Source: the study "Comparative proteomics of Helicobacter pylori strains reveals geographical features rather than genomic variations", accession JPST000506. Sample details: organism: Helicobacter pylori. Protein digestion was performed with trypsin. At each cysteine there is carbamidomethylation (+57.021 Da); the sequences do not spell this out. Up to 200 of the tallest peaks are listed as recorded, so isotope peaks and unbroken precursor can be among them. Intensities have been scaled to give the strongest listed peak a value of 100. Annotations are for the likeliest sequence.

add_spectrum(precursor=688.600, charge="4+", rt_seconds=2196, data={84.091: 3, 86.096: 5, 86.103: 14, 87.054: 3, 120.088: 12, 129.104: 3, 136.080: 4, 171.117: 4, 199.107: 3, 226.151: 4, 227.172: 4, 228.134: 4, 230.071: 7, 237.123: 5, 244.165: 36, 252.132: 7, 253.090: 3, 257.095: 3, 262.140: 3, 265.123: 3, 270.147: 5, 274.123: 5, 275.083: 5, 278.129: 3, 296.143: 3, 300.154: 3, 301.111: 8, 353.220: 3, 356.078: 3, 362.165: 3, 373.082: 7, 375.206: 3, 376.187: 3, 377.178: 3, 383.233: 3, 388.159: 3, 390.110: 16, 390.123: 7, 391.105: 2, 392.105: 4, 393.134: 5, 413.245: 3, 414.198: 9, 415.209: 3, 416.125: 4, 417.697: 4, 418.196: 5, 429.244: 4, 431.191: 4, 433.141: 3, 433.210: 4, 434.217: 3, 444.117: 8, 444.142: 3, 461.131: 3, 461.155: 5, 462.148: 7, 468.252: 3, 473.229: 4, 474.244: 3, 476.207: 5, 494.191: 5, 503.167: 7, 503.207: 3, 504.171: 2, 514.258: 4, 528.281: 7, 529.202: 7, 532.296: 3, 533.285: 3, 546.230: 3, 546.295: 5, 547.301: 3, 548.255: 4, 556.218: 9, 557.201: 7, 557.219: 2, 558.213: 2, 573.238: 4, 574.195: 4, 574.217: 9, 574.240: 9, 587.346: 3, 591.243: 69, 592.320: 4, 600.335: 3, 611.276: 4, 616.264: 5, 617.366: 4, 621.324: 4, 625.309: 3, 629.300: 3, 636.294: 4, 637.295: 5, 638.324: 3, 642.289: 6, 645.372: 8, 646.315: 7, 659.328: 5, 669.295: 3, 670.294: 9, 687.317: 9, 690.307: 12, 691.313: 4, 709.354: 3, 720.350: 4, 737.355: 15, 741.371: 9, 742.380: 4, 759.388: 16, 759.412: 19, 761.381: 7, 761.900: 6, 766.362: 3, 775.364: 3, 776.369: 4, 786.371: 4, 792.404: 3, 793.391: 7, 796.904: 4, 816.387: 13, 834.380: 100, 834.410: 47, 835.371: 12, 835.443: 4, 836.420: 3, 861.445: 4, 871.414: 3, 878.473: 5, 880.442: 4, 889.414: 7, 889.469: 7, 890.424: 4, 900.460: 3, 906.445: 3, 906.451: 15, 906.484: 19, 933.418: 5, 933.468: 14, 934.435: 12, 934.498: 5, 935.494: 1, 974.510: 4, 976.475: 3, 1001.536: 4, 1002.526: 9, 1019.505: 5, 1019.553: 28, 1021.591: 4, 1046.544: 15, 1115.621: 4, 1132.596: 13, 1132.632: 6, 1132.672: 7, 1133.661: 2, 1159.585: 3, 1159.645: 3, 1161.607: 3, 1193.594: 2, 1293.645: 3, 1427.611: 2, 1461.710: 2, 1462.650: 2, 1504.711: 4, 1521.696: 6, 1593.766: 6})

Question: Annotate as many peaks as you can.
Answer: 244.165 [y2 +PK] | 473.229 [y4 +ND] | 237.123 [y4^2] | 636.294 [y5 +Y] | 737.355 [y6 +T] | 834.410 [y7 +P] | 417.697 [y7^2] | 933.468 [y8 +V] | 1046.544 [y9 +I] | 1159.645 [y10 +L] | 383.233 [b4] | 546.295 [b5 +Y] | 645.372 [b6 +V] | 759.412 [b7 +N] | 906.484 [b8 +F] | 1019.553 [b9 +L] | 1132.632 [b10 +L] | 816.387 [y7-H2O] | 528.281 [b5-H2O] | 1001.536 [b9-H2O] | 1002.526 [b9-NH3] | 1115.621 [b10-NH3] | 1504.711 [b13-NH3] | 617.366 [a6] | 878.473 [a8] | 252.132 [internal-PAT-H2O] | 270.147 [internal-PAT] | 300.154 [internal-DAL] | 375.206 [internal-NFL] | 390.110 [internal-CND] | 414.198 [internal-NDAL] | 433.210 [internal-PATY] | 494.191 [internal-TYND] | 591.243 [internal-PTYND] | 86.096 [imm L/I] | 434.217 [internal-PATY M+1] | 547.301 [b5 M+1]

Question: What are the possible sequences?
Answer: LPATYVNFLLCNDALIVPTYNDPK, secure, 99%

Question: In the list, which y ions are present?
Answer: y2, y4, y5, y6, y7, y8, y9 and y10.